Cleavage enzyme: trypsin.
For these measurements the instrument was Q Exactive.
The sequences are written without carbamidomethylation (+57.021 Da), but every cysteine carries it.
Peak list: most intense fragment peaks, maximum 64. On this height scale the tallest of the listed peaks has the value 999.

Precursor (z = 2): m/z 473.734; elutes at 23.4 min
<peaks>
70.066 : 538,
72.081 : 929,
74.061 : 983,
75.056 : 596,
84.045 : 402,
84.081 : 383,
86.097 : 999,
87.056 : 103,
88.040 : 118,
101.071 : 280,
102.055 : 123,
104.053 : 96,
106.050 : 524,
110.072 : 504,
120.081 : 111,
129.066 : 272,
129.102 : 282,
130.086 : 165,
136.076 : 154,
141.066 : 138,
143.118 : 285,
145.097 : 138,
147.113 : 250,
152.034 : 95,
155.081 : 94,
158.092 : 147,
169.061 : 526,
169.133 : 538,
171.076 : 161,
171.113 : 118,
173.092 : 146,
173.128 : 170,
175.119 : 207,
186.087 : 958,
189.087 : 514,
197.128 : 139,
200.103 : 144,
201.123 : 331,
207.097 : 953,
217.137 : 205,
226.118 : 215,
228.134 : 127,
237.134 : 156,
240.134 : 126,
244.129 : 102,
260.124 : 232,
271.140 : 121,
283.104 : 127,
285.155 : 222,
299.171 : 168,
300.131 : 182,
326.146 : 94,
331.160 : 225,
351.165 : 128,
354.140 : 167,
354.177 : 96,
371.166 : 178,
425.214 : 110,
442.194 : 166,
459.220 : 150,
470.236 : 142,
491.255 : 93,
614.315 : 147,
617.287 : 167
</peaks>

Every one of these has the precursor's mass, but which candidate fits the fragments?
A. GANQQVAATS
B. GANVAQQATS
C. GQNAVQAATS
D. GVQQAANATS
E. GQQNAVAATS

C, that is, GQNAVQAATS.

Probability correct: 0.99
Peak assignments: 72.081 = Imm-V, 74.061 = Imm-T, 84.045 = Imm-Q-NH3, 87.056 = Imm-N, 88.040 = y1-H2O, 101.071 = Imm-Q, 106.050 = y1, 158.092 = a2, 169.061 = b2-NH3, 186.087 = b2, 189.087 = y2-H2O, 207.097 = y2, 226.118 = internal-AAT-H2O, 244.129 = internal-AAT, 260.124 = y3-H2O, 271.140 = internal-QAA, 283.104 = b3-NH3, 285.155 = internal-NAV, 299.171 = internal-AVQ, 300.131 = b3, 331.160 = y4-H2O, 354.140 = b4-NH3, 371.166 = b4, 459.220 = y5-H2O, 470.236 = b5